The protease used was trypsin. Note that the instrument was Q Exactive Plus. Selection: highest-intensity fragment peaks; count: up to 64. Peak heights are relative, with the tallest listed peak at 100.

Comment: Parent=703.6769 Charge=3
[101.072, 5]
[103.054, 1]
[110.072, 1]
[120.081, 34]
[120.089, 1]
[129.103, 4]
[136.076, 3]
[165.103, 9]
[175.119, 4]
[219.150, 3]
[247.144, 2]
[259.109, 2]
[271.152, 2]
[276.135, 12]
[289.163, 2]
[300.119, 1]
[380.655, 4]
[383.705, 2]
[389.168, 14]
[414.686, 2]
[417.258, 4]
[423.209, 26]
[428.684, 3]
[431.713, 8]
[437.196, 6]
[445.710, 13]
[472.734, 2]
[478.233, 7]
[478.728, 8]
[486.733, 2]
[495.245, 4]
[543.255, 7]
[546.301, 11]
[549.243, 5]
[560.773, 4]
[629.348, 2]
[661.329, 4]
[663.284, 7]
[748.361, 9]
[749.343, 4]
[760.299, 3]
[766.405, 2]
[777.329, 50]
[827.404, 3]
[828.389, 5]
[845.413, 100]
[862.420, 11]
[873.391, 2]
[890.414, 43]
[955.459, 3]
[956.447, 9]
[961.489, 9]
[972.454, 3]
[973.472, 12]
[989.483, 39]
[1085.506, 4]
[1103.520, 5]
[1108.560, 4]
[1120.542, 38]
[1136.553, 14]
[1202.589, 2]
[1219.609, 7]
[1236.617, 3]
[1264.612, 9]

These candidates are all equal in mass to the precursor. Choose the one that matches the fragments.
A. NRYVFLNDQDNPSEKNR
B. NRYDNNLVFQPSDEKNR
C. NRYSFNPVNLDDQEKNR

NRYDNNLVFQPSDEKNR, labeled B. Matched b and y ions per candidate: 5 for A, 23 for B and 5 for C.

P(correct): 99%
Assignments: 101.072 imm Q; 120.081 imm F; 136.076 imm Y; 175.119 y1+; 219.150 internal-VF-CO; 247.144 internal-VF; 271.152 b2+; 276.135 internal-FQ; 289.163 y2+; 300.119 internal-PSD; 380.655 b6-NH3++; 389.168 b6++; 417.258 y3+; 423.209 y7++; 437.196 b7-NH3++; 445.710 b7++; 478.233 y8-H2O++; 478.728 y8-NH3++; 486.733 b8-NH3++; 495.245 b8++; 546.301 y4+; 549.243 b4+; 560.773 y9++; 661.329 y5+; 663.284 b5+; 748.361 y6+; 760.299 b6-NH3+; 777.329 b6+; 827.404 y7-H2O+; 828.389 y7-NH3+; 845.413 y7+; 862.420 a7+; 873.391 b7-NH3+; 890.414 b7+; 955.459 y8-H2O+; 956.447 y8-NH3+; 961.489 a8+; 972.454 b8-NH3+; 973.472 y8+; 989.483 b8+; 1103.520 y9-NH3+; 1108.560 a9+; 1120.542 y9+; 1136.553 b9+; 1202.589 y10-NH3+; 1219.609 y10+; 1236.617 a10+; 1264.612 b10+